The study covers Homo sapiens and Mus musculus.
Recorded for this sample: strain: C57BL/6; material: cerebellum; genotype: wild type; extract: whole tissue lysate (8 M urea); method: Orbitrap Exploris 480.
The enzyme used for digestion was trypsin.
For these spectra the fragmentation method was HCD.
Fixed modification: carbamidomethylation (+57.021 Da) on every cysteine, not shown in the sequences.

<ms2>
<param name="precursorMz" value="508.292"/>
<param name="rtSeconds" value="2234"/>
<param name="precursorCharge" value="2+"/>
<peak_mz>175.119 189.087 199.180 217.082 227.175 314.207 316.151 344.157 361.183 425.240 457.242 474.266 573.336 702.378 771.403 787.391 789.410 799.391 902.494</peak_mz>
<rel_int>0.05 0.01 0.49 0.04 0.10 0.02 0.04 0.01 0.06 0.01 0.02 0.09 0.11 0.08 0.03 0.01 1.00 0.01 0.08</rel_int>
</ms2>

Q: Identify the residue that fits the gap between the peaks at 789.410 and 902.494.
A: Gap: 113.084 | Match: leucine or isoleucine (L/I) | Residue mass: 113.084

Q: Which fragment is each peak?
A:
789.410 → y7
199.180 → a2
573.336 → y5
227.175 → b2
474.266 → y4
902.494 → y8
702.378 → y6
361.183 → y3
175.119 → y1
316.151 → SEV internal
217.082 → SE internal
771.403 → y7-H2O
457.242 → y4-NH3
314.207 → b3
189.087 → SE-CO internal
344.157 → y3-NH3
425.240 → b4-H2O

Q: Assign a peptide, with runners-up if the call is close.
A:
- LISEVIGER [firm]